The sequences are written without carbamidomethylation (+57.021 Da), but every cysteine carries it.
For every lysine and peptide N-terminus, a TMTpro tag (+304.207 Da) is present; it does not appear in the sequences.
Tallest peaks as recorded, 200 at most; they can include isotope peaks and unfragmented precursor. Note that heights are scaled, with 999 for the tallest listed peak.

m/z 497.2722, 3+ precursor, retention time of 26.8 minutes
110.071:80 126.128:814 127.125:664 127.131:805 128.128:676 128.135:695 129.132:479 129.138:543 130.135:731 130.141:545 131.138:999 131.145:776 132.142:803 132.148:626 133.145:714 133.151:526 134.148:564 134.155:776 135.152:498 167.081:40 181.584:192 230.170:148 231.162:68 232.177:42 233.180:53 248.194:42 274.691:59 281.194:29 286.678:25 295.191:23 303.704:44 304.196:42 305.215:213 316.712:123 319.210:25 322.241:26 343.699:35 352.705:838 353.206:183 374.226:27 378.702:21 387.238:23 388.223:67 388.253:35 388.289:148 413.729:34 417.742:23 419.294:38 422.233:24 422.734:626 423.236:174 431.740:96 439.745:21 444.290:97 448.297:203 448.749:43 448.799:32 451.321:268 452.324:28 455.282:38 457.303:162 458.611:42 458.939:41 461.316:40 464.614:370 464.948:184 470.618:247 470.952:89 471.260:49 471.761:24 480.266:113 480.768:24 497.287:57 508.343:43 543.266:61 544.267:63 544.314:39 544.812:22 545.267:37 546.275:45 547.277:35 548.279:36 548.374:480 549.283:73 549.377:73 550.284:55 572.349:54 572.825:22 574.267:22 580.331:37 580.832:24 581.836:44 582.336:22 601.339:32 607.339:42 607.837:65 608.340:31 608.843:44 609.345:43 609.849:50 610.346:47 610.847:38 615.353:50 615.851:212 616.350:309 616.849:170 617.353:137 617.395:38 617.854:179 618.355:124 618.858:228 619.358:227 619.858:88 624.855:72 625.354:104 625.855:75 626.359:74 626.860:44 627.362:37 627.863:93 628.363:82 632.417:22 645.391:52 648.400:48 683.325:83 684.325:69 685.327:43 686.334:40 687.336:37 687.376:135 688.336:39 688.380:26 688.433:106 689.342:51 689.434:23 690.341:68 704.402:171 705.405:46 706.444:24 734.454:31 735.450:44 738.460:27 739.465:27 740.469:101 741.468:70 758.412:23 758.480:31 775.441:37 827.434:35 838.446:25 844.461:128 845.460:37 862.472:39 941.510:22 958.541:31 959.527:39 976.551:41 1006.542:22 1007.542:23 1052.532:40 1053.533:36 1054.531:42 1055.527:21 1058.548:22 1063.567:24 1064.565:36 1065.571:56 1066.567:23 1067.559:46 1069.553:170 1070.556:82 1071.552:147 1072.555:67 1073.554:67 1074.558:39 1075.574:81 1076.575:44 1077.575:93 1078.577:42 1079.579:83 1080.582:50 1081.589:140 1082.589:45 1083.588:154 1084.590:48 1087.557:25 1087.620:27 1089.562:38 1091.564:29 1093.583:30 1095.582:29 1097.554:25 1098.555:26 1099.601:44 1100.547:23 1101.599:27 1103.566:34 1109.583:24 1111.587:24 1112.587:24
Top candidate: RQDAS[+79.9663]PK (0.99)
PTMs: phosphorylation on S5
Precursor error: +0.1 ppm
Explained intensity: 65%
Cleavages seen: 6 of 6
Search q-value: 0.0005
Source protein: PIPK domain-containing protein (PF3D7_1412400, Q8ILX0)
Location: 83-89
Taxon: Plasmodium falciparum
Measured neutral mass: 1488.795 Da
Peak annotations:
mz,ion
451.321,y1 +K
548.374,y2 +P
274.691,y2^2+
461.316,b1 +R
231.162,b1^2+
295.191,b2^2+ +Q
704.402,b3 +D
352.705,b3^2+
775.441,b4 +A
388.223,b4^2+
617.395,y3-98
688.433,y4-98
572.349,b2-17
286.678,b2-17^2+
687.376,b3-17
343.699,b3-18^2+
758.412,b4-17
844.461,b5-98
422.734,b5-98^2+
941.510,b6-98
471.260,b6-98^2+
464.614,parent-98^3+
305.215,whole tag
126.128,reporter
127.125,reporter
127.131,reporter
128.128,reporter
128.135,reporter
129.132,reporter
129.138,reporter
130.135,reporter
130.141,reporter
131.138,reporter
131.145,reporter
132.142,reporter
132.148,reporter
133.145,reporter
133.151,reporter
134.148,reporter
134.155,reporter
135.152,reporter
353.206,b3^2+ iso1
423.236,b5-98^2+ iso1
452.324,y1 iso1
464.948,parent-98^3+ iso1
471.761,b6-98^2+ iso1
549.377,y2 iso1
688.380,b3-17 iso1
689.434,y4-98 iso1
705.405,b3 iso1
845.460,b5-98 iso1

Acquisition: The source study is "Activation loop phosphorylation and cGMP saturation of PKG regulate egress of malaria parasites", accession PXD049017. The sample was prepared from Plasmodium falciparum 3D7. The sample: strain: 3D7; material: schizonts; treatment: compound 2 for 2 h then washout for 15 min; extract: phosphopeptides (SMOAC TiO2 and Fe-NTA), high pH reversed-phase fraction; tmt mix: PKG-GFP control, pkg T695A and pkg T695E lines (rapamycin treated), 3 biological x 2 technical replicates; fraction: 4. Protein cleavage by trypsin. The peptide ions were fragmented by HCD; the mass spectrometer was Orbitrap Eclipse.